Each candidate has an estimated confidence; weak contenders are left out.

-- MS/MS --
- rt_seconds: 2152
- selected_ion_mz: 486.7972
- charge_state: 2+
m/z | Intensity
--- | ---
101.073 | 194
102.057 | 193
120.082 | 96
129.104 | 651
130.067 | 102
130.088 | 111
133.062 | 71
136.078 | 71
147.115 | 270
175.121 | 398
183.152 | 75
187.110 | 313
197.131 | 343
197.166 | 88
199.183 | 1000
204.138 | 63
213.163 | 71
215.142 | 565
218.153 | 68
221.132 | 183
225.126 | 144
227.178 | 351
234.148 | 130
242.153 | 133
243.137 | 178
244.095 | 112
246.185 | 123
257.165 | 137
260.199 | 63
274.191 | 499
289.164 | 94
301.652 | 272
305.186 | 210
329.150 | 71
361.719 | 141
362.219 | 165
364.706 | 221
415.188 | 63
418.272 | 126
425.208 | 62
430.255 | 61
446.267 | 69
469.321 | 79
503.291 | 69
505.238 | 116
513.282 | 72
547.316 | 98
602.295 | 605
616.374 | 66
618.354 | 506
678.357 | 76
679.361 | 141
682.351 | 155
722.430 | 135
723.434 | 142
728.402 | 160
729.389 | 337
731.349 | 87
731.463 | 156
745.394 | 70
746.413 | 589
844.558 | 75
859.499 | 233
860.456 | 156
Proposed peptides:
#1 ILQAEIASK (0.99)
Molecular formula: C43H77N11O14 | Calculated mass: 971.5651 Da | Bonds covered: 8 of 8 | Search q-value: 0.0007 | Protein: Pyridoxal phosphate homeostasis protein (RAK27_15930, A0AAW9K5Z9) | Residues: 178-186 | Precursor neutral mass: 971.580 Da | Stretches of unproven order: none
Matched peaks: Q immonium at 101.073, E immonium at 102.057, y1-18 at 129.104, y1-17 at 130.088, y1 at 147.115, a2 at 199.183, b2 at 227.178, y2 at 234.148, y3 at 305.186, int. QAE at 329.150, y7-18^2 at 364.706, y4 at 418.272, y8^2 at 430.255, y5 at 547.316, y6 at 618.354, y7-18 at 728.402, y7-17 at 729.389, y7 at 746.413, y8 at 859.499

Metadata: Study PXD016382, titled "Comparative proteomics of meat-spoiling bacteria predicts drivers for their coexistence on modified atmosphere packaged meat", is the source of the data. Cells lysed in 8 M urea by bead beating, reduced (DTT), alkylated (chloroacetamide), trypsin digested, desalted; nanoLC C18 50 min gradient on Q Exactive HF-X, DDA, HCD, positive mode, label-free quantification. Proteolysis was carried out with trypsin. Instrument: Q Exactive HF-X; fragmentation: HCD.